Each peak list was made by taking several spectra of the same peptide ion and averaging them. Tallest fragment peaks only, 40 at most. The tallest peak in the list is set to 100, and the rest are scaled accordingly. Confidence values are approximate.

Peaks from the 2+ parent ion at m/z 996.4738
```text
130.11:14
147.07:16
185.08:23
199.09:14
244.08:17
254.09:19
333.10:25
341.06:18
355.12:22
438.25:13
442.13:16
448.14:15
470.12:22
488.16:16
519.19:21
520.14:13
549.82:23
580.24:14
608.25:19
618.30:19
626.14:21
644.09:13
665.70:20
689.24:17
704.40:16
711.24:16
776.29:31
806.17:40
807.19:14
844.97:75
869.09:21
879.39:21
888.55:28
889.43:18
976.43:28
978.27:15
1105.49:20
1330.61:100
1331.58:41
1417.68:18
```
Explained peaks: y1 +K (147.07), y3 +SV (333.10), y4 +D (448.14), y5 +A (519.19), y6 +V (618.30), y7 +A (689.24), y8 +S (776.29), y9 +L (889.43), y10 +S (976.43), y11 +E (1105.49), y13 +PQ (1330.61), y13^2 (665.70), y14 +S (1417.68), y17^2 +PSS (844.97), y18^2 +S (888.55), b5 (488.16), y12-H2O^2 (608.25), y18-H2O^2 (879.39), b2-H2O (199.09), b5-H2O (470.12), b7-H2O (644.09), y13 M+1 (1331.58)
Call: ESSPSSSPQESLSAVADSVK
P(correct): 99%
PTMs: none
Calculated mass: 1990.9331 Da
Share of listed intensity explained: 64%
Stretches of unproven order: E1-S2, P4-S5, P8-Q9, S18-V19

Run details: The analysed material came from Zea mays. The technique used to fragment the peptides was HCD. Low-resolution MS/MS; allow 0.5 m/z on fragment masses.